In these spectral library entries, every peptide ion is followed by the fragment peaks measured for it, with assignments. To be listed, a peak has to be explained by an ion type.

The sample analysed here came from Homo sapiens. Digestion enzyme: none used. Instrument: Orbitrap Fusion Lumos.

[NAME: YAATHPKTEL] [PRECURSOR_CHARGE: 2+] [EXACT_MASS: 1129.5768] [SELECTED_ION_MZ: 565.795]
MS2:
110.0713 = 10% "imm(H)"
132.1016 = 7% "y1"
136.0756 = 53% "imm(Y)"
203.1023 = 1% "internal-TE-CO"
207.1125 = 49% "a2"
226.1548 = 10% "internal-PK"
231.0970 = 11% "internal-TE"
235.1071 = 42% "b2"
235.1192 = 3% "internal-HP"
239.1122 = 2% "internal-TH"
243.1330 = 10% "y2-H2O"
306.1441 = 14% "b3"
310.1501 = 3% "internal-ATH"
327.2014 = 2% "internal-PKT"
362.1916 = 2% "y3"
381.1874 = 3% "internal-AATH"
389.1808 = 2% "b4-H2O"
407.1916 = 2% "b4"
413.2269 = 3% "y7++"
456.2449 = 7% "internal-PKTE"
475.2581 = 5% "y9-H2O++"
490.2866 = 8% "y4"
491.2404 = 3% "b9-H2O++"
516.2551 = 15% "a5"
526.2396 = 6% "b5-H2O"
544.2493 = 18% "b5"
556.7888 = 6% "precursor-H2O++"
569.3290 = 7% "y5-H2O"
587.3385 = 87% "y5"
706.3862 = 16% "y6-H2O"
724.3965 = 34% "y6"
769.3968 = 9% "b7"
825.4441 = 20% "y7"
870.4506 = 2% "b8"
878.4697 = 4% "y8-H2O"
896.4827 = 82% "y8"
949.5073 = 7% "y9-H2O"
967.5188 = 57% "y9"
999.4808 = 25% "b9"
1130.5819 = 100% "precursor"
Assignment confidence: 0.99

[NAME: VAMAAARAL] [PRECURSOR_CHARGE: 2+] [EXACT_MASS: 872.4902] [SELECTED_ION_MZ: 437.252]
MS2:
104.0528 = 14% "imm(M)"
132.1019 = 6% "y1"
143.1178 = 24% "a2"
171.1127 = 23% "b2"
175.0897 = 13% "internal-AM-CO"
203.0846 = 8% "internal-AM"
274.1220 = 5% "internal-AMA"
302.1526 = 5% "b3"
342.2135 = 2% "y3-NH3"
345.1583 = 2% "internal-AMAA"
352.1989 = 1% "y7++"
359.2399 = 2% "y3"
370.2192 = 3% "internal-AAAR"
430.2767 = 13% "y4"
501.3135 = 56% "y5"
572.3505 = 93% "y6"
703.3909 = 100% "y7"
774.4280 = 53% "y8"
Assignment confidence: 0.99

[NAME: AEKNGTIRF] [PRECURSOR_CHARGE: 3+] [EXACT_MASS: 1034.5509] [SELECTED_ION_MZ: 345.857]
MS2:
102.0549 = 4% "imm(E)"
120.0806 = 12% "imm(F)"
166.0858 = 4% "y1"
173.0918 = 18% "a2"
201.0865 = 6% "b2"
270.1922 = 5% "internal-IR"
305.1596 = 12% "y2-NH3"
322.1864 = 35% "y2"
409.7293 = 8% "y7-NH3++"
428.2593 = 4% "internal-GTIR"
435.2701 = 66% "y3"
518.3067 = 3% "y4-H2O"
536.3176 = 17% "y4"
575.3290 = 9% "y5-H2O"
593.3391 = 43% "y5"
689.3713 = 15% "y6-H2O"
690.3575 = 20% "y6-NH3"
707.3818 = 100% "y6"
817.4638 = 5% "y7-H2O"
835.4769 = 21% "y7"
946.5076 = 17% "y8-H2O"
Assignment confidence: 0.99